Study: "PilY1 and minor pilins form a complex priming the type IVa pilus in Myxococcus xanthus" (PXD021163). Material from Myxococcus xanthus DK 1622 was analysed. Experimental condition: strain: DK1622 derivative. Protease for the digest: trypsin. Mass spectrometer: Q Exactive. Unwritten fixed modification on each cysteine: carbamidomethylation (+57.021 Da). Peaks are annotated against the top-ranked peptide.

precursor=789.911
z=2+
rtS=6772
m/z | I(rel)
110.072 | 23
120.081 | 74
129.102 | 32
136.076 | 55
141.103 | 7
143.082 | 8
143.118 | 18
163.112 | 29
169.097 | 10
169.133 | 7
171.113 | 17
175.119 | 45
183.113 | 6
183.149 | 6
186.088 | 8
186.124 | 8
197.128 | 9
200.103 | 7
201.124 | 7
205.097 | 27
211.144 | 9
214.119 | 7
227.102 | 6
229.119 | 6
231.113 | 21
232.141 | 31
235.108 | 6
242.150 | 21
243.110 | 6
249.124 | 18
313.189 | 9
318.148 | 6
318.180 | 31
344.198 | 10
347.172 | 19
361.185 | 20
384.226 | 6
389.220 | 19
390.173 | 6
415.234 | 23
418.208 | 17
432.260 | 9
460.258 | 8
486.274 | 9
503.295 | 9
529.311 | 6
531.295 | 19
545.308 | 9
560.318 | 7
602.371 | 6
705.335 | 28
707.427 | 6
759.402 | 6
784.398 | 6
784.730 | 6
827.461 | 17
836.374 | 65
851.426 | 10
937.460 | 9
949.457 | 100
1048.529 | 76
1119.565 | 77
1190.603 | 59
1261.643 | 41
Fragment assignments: 175.119 y1 +R, 232.141 y2 +G, 361.185 y3 +E, 545.308 y5 +AI, 705.335 y6 +C, 836.374 y7 +M, 949.457 y8 +L, 1048.529 y9 +V, 1119.565 y10 +A, 1190.603 y11 +A, 1261.643 y12 +A, 205.097 b2 +FG, 318.180 b3 +I, 389.220 b4 +A, 460.258 b5 +A, 531.295 b6 +A, 432.260 a5, 503.295 a6, 143.082 int(AA), 143.118 int(GI-CO), 171.113 int(GI), 214.119 int(AAA), 242.150 int(GIA), 313.189 int(GIAA), 344.198 int(VLM), 120.081 immonium F
Possible peptides:
* FGIAAAVLMCAIEGR, 0.99
Molecular formula: C69H115N19O19S2
Theoretical neutral mass: 1577.8058 Da
Matched intensity: 65%
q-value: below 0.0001
From protein: Uncharacterized protein (MXAN_6981, Q1CWX8)
Protein positions: 193-207
Organism: Myxococcus xanthus
Neutral mass: 1577.807 Da